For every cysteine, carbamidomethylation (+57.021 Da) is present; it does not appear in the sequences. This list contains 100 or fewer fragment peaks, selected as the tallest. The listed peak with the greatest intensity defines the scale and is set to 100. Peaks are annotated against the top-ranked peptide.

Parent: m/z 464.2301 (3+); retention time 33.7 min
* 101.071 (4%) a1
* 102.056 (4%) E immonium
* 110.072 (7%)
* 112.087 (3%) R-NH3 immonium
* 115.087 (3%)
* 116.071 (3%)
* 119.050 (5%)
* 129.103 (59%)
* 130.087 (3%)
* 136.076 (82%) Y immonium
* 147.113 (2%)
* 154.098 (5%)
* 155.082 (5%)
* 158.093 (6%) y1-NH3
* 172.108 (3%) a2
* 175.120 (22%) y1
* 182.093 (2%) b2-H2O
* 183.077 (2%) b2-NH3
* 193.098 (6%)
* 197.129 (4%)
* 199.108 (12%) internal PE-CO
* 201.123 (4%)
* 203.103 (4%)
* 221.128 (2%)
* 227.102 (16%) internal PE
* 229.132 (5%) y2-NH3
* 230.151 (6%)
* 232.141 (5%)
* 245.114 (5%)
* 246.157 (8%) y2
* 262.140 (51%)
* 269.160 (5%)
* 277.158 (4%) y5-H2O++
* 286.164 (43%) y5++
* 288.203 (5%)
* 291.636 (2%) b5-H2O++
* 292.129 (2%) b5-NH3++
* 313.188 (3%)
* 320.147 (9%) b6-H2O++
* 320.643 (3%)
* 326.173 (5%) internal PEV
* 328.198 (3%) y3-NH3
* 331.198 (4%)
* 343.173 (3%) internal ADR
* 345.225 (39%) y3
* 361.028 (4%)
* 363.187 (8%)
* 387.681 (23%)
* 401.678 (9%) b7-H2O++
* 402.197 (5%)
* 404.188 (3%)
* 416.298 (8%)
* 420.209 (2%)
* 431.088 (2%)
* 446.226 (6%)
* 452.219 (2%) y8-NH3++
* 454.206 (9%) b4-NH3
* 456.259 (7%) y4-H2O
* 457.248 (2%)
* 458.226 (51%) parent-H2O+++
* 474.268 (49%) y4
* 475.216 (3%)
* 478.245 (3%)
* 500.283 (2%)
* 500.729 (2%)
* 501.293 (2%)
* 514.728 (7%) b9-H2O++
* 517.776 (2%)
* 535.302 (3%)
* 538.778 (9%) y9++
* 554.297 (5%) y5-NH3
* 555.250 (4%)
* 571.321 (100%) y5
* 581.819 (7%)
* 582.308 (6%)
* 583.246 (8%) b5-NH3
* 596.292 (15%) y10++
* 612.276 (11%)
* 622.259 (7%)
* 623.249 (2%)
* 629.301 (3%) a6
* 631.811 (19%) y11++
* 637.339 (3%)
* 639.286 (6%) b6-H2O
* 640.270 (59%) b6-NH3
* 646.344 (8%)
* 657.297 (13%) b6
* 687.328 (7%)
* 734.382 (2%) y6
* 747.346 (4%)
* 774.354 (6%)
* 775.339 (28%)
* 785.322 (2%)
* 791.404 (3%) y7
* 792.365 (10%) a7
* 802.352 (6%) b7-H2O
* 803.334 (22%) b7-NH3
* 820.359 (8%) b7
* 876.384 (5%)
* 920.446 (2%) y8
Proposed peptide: QADREGYPEVAR
Chance of being right: 0.99
Chemical formula: C58H91N19O21 | Calculated monoisotopic mass: 1389.6637 Da | Matched intensity: 65% | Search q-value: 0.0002 | Source protein: Rubredoxin/rubrerythrin (PBR_1296, D8DTP5) | Observed mass: 1389.668 Da

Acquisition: In terms of species, the sample is from Segatella baroniae B14. Protein extraction, SDS-PAGE, in-gel tryptic digest, STAGE tips; nano-LC (C18, 110 min gradient) on Q Exactive HF-X, label-free quantification with MaxQuant. The sample: strain: B14; material: cells; medium: M2-B. Digestion was done with trypsin. MS/MS fragmentation: HCD.